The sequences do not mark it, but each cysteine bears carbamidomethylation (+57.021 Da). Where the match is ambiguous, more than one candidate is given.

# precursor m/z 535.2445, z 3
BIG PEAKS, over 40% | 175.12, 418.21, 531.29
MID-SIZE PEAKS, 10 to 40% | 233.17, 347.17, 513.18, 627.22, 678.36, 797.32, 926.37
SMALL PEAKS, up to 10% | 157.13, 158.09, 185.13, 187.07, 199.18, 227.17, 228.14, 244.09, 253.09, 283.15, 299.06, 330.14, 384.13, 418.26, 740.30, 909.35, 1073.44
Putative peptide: MDHENLGEFLAGDR (prob. 0.99)
Modified residues: none
Formula: C67H102N20O24S
Precursor mass error: +1.3 ppm
Bond coverage: 10 of 13
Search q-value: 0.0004
Source protein: Transmembrane 9 superfamily member (THAPSDRAFT_24735, B8CBW0)
Residues: 65-78
Annotation: y1 175.12 | y3 347.17 | y4 418.21 | y5 531.29 | y6 678.36 | b3 384.13 | b4 513.18 | b5 627.22 | b6 740.30 | b7 797.32 | b8 926.37 | b9 1073.44 | y1-NH3 158.09 | y3-NH3 330.14 | b8-NH3 909.35 | int. LA-CO 157.13 | int. LA 185.13 | int. GE 187.07 | int. NL 228.14 | int. EN 244.09 | int. DH 253.09

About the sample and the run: The sample: organism: Thalassiosira pseudonana; strain: CCMP1335; material: whole cells; treatment: cobalt added (no zinc); time: log phase; medium: EDTA-buffered trace metal seawater medium. The proteins underwent trypsin digestion. The mass spectrometer was Q Exactive.